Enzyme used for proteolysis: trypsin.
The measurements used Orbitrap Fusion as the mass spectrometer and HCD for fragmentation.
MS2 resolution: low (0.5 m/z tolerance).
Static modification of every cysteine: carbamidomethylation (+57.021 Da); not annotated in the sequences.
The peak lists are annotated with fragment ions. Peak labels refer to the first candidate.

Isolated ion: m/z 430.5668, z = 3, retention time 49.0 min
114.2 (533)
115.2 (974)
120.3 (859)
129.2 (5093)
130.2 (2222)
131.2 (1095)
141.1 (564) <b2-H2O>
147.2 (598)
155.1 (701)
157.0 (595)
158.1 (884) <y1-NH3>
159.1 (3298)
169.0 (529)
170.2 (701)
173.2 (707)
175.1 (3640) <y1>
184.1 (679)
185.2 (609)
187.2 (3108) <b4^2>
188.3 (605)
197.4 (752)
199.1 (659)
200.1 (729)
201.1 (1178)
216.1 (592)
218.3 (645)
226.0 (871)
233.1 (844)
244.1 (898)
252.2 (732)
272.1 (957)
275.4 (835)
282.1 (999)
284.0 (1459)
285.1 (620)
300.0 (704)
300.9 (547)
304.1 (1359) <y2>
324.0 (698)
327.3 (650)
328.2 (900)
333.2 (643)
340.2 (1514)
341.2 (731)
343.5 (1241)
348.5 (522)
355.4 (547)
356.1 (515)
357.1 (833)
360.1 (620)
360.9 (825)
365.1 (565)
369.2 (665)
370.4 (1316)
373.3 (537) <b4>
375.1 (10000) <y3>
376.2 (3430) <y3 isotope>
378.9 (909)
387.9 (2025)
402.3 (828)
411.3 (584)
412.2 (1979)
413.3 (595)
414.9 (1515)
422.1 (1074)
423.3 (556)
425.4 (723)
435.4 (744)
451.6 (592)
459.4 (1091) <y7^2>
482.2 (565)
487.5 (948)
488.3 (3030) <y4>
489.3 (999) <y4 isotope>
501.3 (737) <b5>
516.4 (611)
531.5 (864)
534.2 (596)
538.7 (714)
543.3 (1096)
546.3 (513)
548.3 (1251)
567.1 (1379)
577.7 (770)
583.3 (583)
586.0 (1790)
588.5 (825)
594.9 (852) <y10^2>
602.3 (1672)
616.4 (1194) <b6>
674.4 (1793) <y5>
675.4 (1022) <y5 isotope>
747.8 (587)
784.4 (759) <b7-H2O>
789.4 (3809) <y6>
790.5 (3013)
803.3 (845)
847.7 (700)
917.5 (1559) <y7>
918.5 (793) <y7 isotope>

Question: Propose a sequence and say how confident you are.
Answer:
  TGTLKDWIAER - 0.99

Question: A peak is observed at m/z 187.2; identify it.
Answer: At m/z 187.2 the ion is b4^2, which denotes the first 4 residues (TGTL), charge 2+.

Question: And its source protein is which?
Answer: BolA-like protein (TK0001_2501, A0A2N9AP73), residues 3 to 13 (shared; other genes: 2).

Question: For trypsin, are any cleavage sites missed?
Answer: 1 (after K5).

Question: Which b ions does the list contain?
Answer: b4, b5 and b6.